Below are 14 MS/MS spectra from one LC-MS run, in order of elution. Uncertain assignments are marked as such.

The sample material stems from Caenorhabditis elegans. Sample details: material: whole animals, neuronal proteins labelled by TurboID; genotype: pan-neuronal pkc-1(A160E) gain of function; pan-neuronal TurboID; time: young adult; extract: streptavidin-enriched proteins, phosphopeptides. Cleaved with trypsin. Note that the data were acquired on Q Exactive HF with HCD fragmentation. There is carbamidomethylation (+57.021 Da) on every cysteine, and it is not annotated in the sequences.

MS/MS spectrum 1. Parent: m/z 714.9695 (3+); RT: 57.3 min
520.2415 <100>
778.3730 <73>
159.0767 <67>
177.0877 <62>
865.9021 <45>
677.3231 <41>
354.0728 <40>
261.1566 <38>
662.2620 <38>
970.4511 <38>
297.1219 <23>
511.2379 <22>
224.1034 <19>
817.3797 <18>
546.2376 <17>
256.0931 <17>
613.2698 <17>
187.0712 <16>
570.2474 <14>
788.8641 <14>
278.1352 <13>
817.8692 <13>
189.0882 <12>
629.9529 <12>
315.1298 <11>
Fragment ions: b2 (159.08) | y2 (261.16) | b4-98 (315.13) | y6 (677.32) | y7 (778.37) | y14^2+ (788.86) | y15^2+ (817.38) | y16^2+ (865.90)
Assignment: ASSS[Phospho]PGPSRDDEVTSSQNNK - 0.75; or ASS[Phospho]SPGPSRDDEVTSSQNNK - 0.10; or anything else - 0.15

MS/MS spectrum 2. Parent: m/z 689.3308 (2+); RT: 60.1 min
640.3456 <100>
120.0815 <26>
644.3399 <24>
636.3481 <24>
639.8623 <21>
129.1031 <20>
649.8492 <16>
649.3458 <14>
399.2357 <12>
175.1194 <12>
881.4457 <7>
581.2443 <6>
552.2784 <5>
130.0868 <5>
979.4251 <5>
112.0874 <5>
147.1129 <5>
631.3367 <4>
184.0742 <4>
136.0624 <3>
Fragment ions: immonium R-17 (112.09) | y1 (175.12) | b3 (399.24) | b6-98 (636.35) | parent-98^2+ (640.35) | y6 (644.34) | y9-98 (881.45) | y9 (979.43)
Assignment: LERPAS[Phospho]PAATER - 0.90

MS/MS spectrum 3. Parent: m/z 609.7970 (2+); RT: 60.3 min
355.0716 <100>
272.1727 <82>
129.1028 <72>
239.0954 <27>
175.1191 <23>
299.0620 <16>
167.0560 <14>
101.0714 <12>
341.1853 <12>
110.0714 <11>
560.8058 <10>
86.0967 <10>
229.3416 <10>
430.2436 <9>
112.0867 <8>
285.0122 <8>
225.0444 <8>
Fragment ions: immonium L/I (86.10) | immonium Q (101.07) | immonium R-17 (112.09) | y1 (175.12) | y2 (272.17) | b3 (341.19) | parent-98^2+ (560.81)
Assignment: KPDPQLTS[Phospho]PR - 0.85; or anything else - 0.15

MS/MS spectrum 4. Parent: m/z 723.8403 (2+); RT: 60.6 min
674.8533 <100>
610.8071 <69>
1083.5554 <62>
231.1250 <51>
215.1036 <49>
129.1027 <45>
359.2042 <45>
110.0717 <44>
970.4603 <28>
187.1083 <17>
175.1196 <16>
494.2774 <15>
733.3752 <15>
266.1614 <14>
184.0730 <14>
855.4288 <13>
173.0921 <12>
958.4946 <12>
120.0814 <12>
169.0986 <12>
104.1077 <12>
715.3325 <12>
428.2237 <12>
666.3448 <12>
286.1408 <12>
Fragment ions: immonium H (110.07) | y1 (175.12) | b2 (266.16) | y3 (359.20) | y4-98 (428.22) | b4 (494.28) | y11-98^2+ (610.81) | parent-98^2+ (674.85) | parent-17^2+ (715.33) | b6-18 (733.38) | y8-98 (855.43) | y9-98 (970.46) | y10-98 (1083.56)
Assignment: KHLDEQGLS[Phospho]PSR - 0.98

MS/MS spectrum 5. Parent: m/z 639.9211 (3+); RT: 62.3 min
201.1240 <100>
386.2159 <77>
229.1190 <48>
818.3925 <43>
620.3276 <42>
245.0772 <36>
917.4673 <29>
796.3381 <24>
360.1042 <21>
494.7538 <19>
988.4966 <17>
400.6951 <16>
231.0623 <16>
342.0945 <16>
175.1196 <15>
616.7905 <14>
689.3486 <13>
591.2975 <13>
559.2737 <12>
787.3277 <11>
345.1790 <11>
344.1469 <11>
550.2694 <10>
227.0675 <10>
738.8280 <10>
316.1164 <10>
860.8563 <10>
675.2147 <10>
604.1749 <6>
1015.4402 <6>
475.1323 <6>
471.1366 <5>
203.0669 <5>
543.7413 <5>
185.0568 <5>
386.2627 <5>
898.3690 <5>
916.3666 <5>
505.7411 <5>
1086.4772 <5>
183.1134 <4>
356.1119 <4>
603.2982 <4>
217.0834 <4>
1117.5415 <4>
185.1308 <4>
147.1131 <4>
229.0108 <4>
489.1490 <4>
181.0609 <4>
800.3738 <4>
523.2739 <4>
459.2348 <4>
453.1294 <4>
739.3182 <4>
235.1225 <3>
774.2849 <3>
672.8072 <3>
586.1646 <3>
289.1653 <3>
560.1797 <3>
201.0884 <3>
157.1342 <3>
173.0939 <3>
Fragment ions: int. EA-28 (173.09) | y1 (175.12) | int. EA (201.09) | a2 (201.12) | int. DD-28 (203.07) | int. ED-28 (217.08) | int. ED-18 (227.07) | b2 (229.12) | int. DD (231.06) | int. ED (245.08) | y2 (289.17) | int. DEA (316.12) | int. EDD-18 (342.09) | b3 (344.15) | y6-98^2+ (345.18) | int. EDD (360.10) | y3 (386.22) | y8-98^2+ (459.23) | int. DDED (475.13) | int. EDDE (489.15) | y9-98^2+ (494.75) | y4 (523.27) | y9^2+ (543.74) | y10-98^2+ (559.27) | y5-17 (603.30) | y11-98^2+ (616.79) | y5 (620.33) | y6-98 (689.35) | y13-98^2+ (738.83) | y6 (787.33) | y14-98^2+ (796.34) | y7-98 (818.39) | y15-98^2+ (860.86) | y7 (916.37) | y8-98 (917.47) | y9-98 (988.50) | y8 (1015.44) | y9 (1086.48) | y10-98 (1117.54)
Assignment: VEDDEDEAVES[Phospho]PHPNR - 0.99

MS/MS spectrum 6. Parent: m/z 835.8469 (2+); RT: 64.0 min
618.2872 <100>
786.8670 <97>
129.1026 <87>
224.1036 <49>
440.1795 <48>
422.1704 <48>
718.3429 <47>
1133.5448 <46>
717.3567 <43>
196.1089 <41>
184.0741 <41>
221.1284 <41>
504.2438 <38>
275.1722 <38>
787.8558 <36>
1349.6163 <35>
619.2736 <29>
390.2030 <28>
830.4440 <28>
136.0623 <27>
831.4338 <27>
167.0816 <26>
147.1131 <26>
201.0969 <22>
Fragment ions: y1-18 (129.10) | y1 (147.11) | b3-98 (224.10) | y2 (275.17) | y3 (390.20) | b5-98 (440.18) | y4 (504.24) | y5 (618.29) | y6 (717.36) | parent-98^2+ (786.87) | y7 (830.44) | y10 (1133.54) | y12 (1349.62)
Assignment: GS[Phospho]PSESSEIVNNDQK - 0.90; or GSPS[Phospho]ESSEIVNNDQK - 0.10

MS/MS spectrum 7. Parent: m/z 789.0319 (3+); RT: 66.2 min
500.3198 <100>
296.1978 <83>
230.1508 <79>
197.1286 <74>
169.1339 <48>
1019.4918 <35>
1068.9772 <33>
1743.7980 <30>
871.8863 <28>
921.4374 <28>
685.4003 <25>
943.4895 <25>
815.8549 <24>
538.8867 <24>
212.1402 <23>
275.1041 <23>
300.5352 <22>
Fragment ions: int. PV-28 (169.13) | int. PV (197.13) | b2-18 (212.14) | b2 (230.15) | int. PVV (296.20) | y4 (500.32) | y6 (685.40) | y15-98^2+ (871.89) | y16-98^2+ (921.44) | y8 (943.49) | y18-98^2+ (1019.49)
Assignment: TKPVVLT[Phospho]DDDEEEENAPQKK - 0.90

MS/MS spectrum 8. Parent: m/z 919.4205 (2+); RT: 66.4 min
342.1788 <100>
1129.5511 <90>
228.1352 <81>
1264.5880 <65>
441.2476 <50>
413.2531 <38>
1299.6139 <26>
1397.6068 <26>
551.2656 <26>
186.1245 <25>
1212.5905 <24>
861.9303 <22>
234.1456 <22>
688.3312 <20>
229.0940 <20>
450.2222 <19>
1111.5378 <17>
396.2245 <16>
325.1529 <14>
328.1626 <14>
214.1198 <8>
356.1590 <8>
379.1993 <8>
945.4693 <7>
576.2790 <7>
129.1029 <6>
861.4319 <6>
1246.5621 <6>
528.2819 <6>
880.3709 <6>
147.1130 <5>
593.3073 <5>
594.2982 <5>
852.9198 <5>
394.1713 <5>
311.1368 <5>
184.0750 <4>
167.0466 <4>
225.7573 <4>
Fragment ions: y1-18 (129.10) | y1 (147.11) | int. NV-28 (186.12) | int. NV (214.12) | b2 (228.14) | int. NN (229.09) | y2 (234.15) | b3-17 (325.15) | int. NNV (328.16) | b3 (342.18) | a4 (413.25) | b4 (441.25) | y4 (450.22) | b5 (528.28) | y5 (551.27) | y6 (688.33) | y9 (945.47) | y11-18 (1111.54) | y11 (1129.55) | y12-98 (1212.59) | y13-98 (1299.61) | y13 (1397.61)
Assignment: LNNVST[Phospho]PSGSLHTSESK - 0.95

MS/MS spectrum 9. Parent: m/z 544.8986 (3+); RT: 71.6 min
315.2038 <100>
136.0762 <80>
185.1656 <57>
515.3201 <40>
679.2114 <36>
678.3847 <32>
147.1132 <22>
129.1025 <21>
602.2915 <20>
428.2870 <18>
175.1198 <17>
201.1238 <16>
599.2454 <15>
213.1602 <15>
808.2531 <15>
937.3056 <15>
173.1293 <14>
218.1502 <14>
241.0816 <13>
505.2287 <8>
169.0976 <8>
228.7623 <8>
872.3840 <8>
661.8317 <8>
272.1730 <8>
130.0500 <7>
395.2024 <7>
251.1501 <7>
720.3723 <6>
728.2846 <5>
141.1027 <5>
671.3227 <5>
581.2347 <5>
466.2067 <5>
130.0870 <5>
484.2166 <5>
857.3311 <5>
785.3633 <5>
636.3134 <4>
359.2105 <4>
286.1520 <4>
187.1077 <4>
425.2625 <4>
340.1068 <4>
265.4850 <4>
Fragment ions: y1-18 (129.10) | y1-17 (130.09) | immonium Y (136.08) | int. PA-28 (141.10) | y1 (147.11) | int. PA (169.10) | y2-17 (201.12) | y2 (218.15) | b2 (286.15) | y3 (315.20) | b5-18^2+ (340.11) | y4 (428.29) | b4-98 (484.22) | y5 (515.32) | b5-98 (599.25) | y6 (678.38) | b5-18 (679.21) | b6-98 (728.28) | b6-18 (808.25) | b7-98 (857.33)
Assignment: ERS[Phospho]EDEEYSLPAK - 0.99

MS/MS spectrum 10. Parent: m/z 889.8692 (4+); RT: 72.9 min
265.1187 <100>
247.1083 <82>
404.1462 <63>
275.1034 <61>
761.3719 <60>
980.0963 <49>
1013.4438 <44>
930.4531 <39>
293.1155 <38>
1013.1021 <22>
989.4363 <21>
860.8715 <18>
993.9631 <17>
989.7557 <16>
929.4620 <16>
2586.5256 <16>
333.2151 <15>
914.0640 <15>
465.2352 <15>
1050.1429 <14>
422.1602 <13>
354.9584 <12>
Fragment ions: a2 (265.12) | b2-18 (275.10) | b2 (293.12) | y3 (333.22) | b3-18 (404.15) | b3 (422.16) | y9^2+ (465.24) | y7 (761.37) | y9 (929.46)
Assignment: EYEVSEDEDEHQQSQVQRDES[Phospho]PAPSEDSVK - 0.40; or EYEVSEDEDEHQQS[Phospho]QVQRDESPAPSEDSVK - 0.10; or EYEVS[Phospho]EDEDEHQQSQVQRDESPAPSEDSVK - 0.10; or anything else - 0.40

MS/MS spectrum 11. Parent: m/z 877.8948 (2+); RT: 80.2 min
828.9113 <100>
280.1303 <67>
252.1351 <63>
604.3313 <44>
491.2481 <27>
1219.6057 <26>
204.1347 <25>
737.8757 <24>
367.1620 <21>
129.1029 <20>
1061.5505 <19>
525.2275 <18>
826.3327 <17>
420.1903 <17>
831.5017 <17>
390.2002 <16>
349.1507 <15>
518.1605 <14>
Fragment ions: y1-18 (129.10) | y2 (204.13) | b3-98 (280.13) | b4-98 (367.16) | y4 (390.20) | y5 (491.25) | b6-98 (525.23) | y6 (604.33) | y15^2+ (737.88) | parent-98^2+ (828.91) | y8 (831.50) | y10 (1061.55)
Assignment: [Acetyl]-AS[Phospho]PSASADDVKLTADGK - 0.98

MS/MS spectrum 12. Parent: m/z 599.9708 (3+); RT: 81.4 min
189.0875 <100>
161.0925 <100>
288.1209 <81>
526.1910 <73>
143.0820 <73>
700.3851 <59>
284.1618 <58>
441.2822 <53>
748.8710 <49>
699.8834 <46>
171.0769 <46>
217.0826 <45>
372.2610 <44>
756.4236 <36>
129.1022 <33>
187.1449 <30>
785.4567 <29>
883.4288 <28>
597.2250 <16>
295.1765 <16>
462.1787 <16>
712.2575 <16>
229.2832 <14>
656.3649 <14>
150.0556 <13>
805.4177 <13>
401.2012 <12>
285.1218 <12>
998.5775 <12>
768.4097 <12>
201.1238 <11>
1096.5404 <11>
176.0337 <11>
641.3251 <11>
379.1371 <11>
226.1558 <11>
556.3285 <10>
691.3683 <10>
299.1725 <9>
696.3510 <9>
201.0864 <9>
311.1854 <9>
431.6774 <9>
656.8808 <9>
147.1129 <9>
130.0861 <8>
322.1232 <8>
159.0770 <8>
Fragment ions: y1-18 (129.10) | y1-17 (130.09) | y1 (147.11) | a2 (161.09) | b2-18 (171.08) | b2 (189.09) | int. EA (201.09) | int. LS (201.12) | int. SE (217.08) | int. PK (226.16) | b3-18 (284.16) | int. SEA (288.12) | int. ALN (299.17) | y3 (372.26) | int. LSEA (401.20) | y4-98 (441.28) | y10-98^2+ (556.33) | y12-98^2+ (656.36) | y12-18^2+ (696.35) | y13-98^2+ (699.88) | y13-98^2+ 13C (700.39) | y13^2+ (748.87) | y14-98^2+ (756.42) | y6 (768.41) | y7-98 (785.46) | y14^2+ (805.42) | y7 (883.43) | y9 (1096.54)
Assignment: STLSEALNVDTKS[Phospho]PKK - 0.98

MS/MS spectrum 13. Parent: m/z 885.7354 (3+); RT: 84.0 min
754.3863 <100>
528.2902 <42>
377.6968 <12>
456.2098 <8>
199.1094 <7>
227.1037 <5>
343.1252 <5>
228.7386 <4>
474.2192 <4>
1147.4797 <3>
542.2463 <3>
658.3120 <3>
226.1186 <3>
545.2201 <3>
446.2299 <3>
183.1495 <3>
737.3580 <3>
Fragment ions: int. EP-28 (199.11) | int. PQ (226.12) | int. EP (227.10) | y6^2+ (377.70) | b5-18 (456.21) | b5 (474.22) | y4 (528.29) | int. PLTDD (542.25) | b7 (658.31) | y6 (754.39) | b11 (1147.48)
Assignment: ISGSEPSPS[Phospho]PQPLTDDNVPEPQQR - 0.45; or ISGSEPS[Phospho]PSPQPLTDDNVPEPQQR - 0.10; or ISGSEPSPSPQPLT[Phospho]DDNVPEPQQR - 0.05; or anything else - 0.40

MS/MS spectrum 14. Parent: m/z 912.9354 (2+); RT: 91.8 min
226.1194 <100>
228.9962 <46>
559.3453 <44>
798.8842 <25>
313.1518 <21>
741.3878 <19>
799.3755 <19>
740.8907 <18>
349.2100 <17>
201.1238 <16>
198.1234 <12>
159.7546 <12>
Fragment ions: a2 (201.12) | int. PQS (313.15) | y3 (349.21) | y5 (559.35) | y15^2+ (798.88)
Assignment: DIPQSSADALTS[Phospho]PITTK - 0.40; or DIPQSS[Phospho]ADALTSPITTK - 0.05; or DIPQSSADALT[Phospho]SPITTK - 0.05; or DIPQS[Phospho]SADALTSPITTK - 0.05; or anything else - 0.45